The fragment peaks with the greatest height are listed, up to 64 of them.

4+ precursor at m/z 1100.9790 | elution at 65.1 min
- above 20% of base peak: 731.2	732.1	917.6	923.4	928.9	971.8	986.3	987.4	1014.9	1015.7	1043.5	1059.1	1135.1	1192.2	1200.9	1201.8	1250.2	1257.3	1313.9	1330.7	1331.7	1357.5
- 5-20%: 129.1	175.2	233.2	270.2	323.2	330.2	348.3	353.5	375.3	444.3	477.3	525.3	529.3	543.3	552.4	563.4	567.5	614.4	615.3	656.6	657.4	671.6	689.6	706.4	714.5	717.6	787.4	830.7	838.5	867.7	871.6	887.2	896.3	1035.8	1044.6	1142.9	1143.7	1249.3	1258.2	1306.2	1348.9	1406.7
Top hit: SSISSVLKDPDSNPYSLLDNTES(+79.97)DQTADTDASESHHSTNR (uncertain); else SSISSVLKDPDSNPYSLLDNTESDQT(+79.97)ADTDASESHHSTNR (outside chance); else SSISSVLKDPDSNPYSLLDNT(+79.97)ESDQTADTDASESHHSTNR (outside chance); else SSISSVLKDPDSNPYSLLDNTESDQTADTDAS(+79.97)ESHHSTNR (outside chance)
Source protein: RNA-binding protein FXR1 (FXR1, P51114) | Protein positions: 463-502 | Protein's organism: Homo sapiens
Peak identities for the leading candidate: b3-H2O (270.2), b4 (375.3), b5-H2O (444.3), y4 (477.3), b6-H2O (543.3), y10²⁺ (563.4), y5 (614.4), b7-H2O (656.6), y12²⁺ (671.6), b14²⁺ (714.5), y7 (838.5), b17²⁺ (896.3), b9 (917.6), b10 (1014.9), y19-H3PO4²⁺ (1035.8), y20²⁺ (1135.1), y21²⁺ (1192.2), y32³⁺ or y22-H3PO4²⁺ (1200.9), y23²⁺ (1306.2), b13 (1330.7), b13 isotope (1331.7), y25-H3PO4²⁺ (1357.5)

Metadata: Taxon: Homo sapiens. Experimental condition: strain: HEK293T; material: cells; extract: GFP-Trap immunoprecipitate, on-bead tryptic digest. The digest was prepared with trypsin. Mass spectrometer: Orbitrap Fusion. Fragmentation method: HCD. Low-resolution MS/MS; allow 0.5 m/z on fragment masses.